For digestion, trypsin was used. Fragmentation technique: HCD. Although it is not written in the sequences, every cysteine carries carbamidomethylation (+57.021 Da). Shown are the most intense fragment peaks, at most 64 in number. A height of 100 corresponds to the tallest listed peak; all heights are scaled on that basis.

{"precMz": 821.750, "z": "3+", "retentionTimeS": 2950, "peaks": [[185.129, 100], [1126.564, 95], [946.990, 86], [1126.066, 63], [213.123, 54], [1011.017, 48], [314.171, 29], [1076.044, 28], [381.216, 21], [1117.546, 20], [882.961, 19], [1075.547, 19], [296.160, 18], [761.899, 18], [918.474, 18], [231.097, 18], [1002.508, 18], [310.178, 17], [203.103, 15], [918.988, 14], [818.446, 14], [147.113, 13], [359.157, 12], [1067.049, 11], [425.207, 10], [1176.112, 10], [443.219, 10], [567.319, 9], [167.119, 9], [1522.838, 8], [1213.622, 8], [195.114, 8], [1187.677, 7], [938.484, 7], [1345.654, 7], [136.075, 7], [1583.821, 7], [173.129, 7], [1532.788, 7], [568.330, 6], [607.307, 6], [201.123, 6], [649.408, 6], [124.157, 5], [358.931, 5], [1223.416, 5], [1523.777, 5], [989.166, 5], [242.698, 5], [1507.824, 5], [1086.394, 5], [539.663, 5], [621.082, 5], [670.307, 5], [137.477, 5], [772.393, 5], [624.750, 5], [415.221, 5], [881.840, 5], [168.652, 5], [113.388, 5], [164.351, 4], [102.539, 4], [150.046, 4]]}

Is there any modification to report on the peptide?
Modified: yes (acetylation on the N-terminus).

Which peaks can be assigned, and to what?
147.113 y(1)
310.178 y(2)
381.216 y(3)
567.319 y(5)
761.899 y(13)++
818.446 y(14)++
882.961 y(15)++
918.474 y(16)++
946.990 y(17)++
1011.017 y(18)++
1075.547 y(19)++
1126.066 y(20)++
213.123 b(2)
314.171 b(3)
443.219 b(4)
938.484 y(17)-NH3++
1002.508 y(18)-NH3++
1117.546 y(20)-NH3++
195.114 b(2)-H2O
296.160 b(3)-H2O
425.207 b(4)-H2O
185.129 a(2)
415.221 a(4)
173.129 int VT-CO
201.123 int VT
203.103 int TE-CO
231.097 int TE
359.157 int TEQ
136.075 imm Y
1076.044 y(19)++ 13C
1126.564 y(20)++ 13C

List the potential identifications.
1) [+42.0106]-AVTEQGAELSNEERNLLSVAYK (99%)